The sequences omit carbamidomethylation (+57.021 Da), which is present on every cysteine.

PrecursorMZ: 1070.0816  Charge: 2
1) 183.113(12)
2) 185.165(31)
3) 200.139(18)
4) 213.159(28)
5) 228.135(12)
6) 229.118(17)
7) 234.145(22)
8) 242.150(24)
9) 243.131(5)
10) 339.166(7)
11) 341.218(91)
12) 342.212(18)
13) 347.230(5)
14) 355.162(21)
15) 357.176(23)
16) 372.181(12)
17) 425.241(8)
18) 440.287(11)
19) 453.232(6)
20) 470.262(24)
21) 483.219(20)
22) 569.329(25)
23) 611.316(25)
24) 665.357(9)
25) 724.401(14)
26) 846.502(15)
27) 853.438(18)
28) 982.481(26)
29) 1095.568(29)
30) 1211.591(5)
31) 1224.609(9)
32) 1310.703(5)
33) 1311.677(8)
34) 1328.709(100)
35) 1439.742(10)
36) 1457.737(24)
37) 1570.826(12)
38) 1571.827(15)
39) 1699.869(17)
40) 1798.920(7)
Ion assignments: y11 (1328.709) | b3 (341.218) | a2 (185.165) | b2 (213.159) | PEQQK internal (611.316) | b5 (569.329) | y12 (1457.737) | LQVE internal (470.262) | LQ internal (242.150) | QVE internal (357.176) | y2 (234.145) | PEQ internal (355.162) | PEQQ internal (483.219) | QV-CO internal (200.139) | y14 (1699.869) | VE internal (229.118) | y13 M+1 (1571.827) | y7 (846.502) | PEQQKL internal (724.401) | y13 (1570.826) | QV internal (228.135) | b4 (440.287) | y12-H2O (1439.742) | y11-NH3 (1311.677) | QVE-H2O internal (339.166) | y15 (1798.920) | y3 (347.230) | y11-H2O (1310.703)
Candidate peptides:
- VLQVEIEPEQQKLEEISK (prob. 0.99)
Formula: C94H159N23O33 | Explained intensity: 80% | Bond coverage: 9 of 17 | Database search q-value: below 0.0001 | Neutral mass: 2138.149 Da | Stretches of unproven order: V1-L2, P8-Q11, K12-E15, S17-K18

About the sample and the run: The biological material was derived from Arabidopsis thaliana. The sample: strain: Col-0; material: roots; treatment: naphthyl acetic acid; dose: 5 µM; time: 3 days after treatment (17 days growth); medium: 0.3x Murashige and Skoog, 1% sucrose, liquid; extract: anti-GFP co-immunoprecipitation of crosslinked microsomes. Enzyme used for proteolysis: trypsin. Instrument of acquisition: Q Exactive.